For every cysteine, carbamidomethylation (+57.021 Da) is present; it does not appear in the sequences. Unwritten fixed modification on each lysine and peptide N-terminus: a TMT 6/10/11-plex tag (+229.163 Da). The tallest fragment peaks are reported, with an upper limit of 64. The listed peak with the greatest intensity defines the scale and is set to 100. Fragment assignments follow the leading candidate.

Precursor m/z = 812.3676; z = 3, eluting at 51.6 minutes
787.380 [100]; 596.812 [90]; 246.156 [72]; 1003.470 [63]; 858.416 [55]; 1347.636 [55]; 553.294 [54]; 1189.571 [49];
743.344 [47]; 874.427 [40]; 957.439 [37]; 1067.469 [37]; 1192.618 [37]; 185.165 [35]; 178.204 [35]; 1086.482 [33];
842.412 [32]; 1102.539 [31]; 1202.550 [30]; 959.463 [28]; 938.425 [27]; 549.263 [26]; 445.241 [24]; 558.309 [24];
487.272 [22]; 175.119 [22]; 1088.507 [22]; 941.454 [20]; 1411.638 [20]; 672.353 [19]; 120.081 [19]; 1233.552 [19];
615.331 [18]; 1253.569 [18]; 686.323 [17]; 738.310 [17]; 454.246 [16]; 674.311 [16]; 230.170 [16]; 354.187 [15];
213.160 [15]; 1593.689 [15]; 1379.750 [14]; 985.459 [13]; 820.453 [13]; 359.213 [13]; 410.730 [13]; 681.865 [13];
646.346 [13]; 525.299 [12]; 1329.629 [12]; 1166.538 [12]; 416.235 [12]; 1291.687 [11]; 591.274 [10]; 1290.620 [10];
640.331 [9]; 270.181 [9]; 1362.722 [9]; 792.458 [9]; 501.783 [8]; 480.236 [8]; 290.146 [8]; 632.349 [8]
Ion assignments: 175.119 is y1 +R; 246.156 is y2 +A; 549.263 is y5 +STD; 686.323 is y6 +H; 743.344 is y7 +G; 842.412 is y8 +V; 957.439 is y9 +D; 1086.482 is y10 +E; 1233.552 is y11 +F; 359.213 is b1 +E; 487.272 is b2 +Q; 558.309 is b3 +A; 615.331 is b4 +G; 672.353 is b5 +G; 787.380 is b6 +D; 858.416 is b7 +A; 959.463 is b8 +T; 1088.507 is b9 +E; 1202.550 is b10 +N; 1593.689 is b13 +FED; 941.454 is b8-18; 120.081 is imm F; 230.170 is whole tag
Peptide: EQAGGDATENFEDVGHSTDAR, high, 99%
PTMs: only the fixed ones | Formula: C96[13C]4H152N29[15N]O41 | Theoretical neutral mass: 2434.0836 Da | Mass error: -1.1 ppm | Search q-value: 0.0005 | Organism: Mus musculus

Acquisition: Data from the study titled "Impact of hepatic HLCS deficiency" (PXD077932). Sample species: Mus musculus. Sample conditions: run type: fraction series; material: liver; genotype: Hlcs floxed; time: 24 h fasted; tmt mix: eGFP-injected control and iCre-injected Hlcs liver knockout; fraction: 22. Protease used: trypsin. Fragmentation was carried out by HCD, with Orbitrap Fusion Lumos as the instrument.